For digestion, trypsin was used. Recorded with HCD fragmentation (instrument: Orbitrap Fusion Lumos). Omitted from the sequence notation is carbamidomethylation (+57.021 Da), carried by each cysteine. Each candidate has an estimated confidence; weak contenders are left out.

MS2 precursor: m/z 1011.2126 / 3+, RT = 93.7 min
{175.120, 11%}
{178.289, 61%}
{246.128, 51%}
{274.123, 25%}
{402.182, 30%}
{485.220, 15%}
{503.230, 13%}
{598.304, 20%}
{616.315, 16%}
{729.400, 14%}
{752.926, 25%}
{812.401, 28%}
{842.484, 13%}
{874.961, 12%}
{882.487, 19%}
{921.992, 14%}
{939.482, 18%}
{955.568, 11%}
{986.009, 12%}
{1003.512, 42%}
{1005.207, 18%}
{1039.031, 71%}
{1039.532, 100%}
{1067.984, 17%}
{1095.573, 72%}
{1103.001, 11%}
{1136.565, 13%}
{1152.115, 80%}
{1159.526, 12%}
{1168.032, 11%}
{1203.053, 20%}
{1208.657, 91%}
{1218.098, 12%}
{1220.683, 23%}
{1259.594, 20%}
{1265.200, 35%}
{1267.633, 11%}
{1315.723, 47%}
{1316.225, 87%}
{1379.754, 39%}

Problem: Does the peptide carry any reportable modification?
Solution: No, nothing to report.

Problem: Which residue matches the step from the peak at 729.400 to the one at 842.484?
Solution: The gap amounts to 113.084; the matching residue is leucine or isoleucine (L/I) at residue mass 113.084.

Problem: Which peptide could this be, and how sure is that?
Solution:
#1 CLQTLLLLAQEEDRQPLQYLNAFVR - 99%

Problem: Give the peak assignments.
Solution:
  175.120 y1+
  246.128 a2+
  274.123 b2+
  402.182 b3+
  485.220 b4-H2O+
  503.230 b4+
  598.304 b5-H2O+
  616.315 b5+
  729.400 b6+
  752.926 y12++
  842.484 b7+
  874.961 y14++
  882.487 y7+
  939.482 y15++
  955.568 b8+
  1003.512 y16++
  1005.207 p-H2O+++
  1039.031 y17++
  1039.532 y17++ isotope
  1095.573 y18++
  1152.115 y19++
  1208.657 y20++
  1220.683 y10+
  1265.200 y21++
  1315.723 y22++
  1316.225 y22++ isotope
  1379.754 y23++